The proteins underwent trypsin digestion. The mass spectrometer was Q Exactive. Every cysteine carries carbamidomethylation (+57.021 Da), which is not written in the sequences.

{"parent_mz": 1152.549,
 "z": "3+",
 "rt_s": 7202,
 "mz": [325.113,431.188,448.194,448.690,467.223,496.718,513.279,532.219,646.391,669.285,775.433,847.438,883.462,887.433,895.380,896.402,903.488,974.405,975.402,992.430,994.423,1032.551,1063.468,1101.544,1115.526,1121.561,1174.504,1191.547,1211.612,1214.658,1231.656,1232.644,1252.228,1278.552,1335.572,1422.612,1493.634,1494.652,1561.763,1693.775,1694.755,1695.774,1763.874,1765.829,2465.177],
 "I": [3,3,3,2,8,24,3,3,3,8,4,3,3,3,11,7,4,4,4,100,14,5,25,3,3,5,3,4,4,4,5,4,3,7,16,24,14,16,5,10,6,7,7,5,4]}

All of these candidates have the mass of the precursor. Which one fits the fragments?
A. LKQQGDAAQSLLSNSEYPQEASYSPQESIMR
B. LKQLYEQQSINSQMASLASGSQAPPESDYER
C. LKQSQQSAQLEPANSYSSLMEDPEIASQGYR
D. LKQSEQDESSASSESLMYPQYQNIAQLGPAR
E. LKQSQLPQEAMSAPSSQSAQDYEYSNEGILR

Select B (LKQLYEQQSINSQMASLASGSQAPPESDYER). Tally of matched b and y ions: 0 for A, 17 for B, 1 for C, 0 for D and 0 for E.

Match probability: 99%
Fragment annotation:
  448.194 y7²⁺
  467.223 y3
  496.718 y8²⁺
  646.391 b5
  669.285 y5
  775.433 b6
  895.380 y7
  903.488 b7
  974.405 y8-H2O
  975.402 y8-NH3
  992.430 y8
  1063.468 y9
  1101.544 b9-NH3
  1174.504 y10-NH3
  1191.547 y10
  1214.658 b10-NH3
  1231.656 b10
  1278.552 y11
  1335.572 y12
  1422.612 y13
  1493.634 y14
  1693.775 y16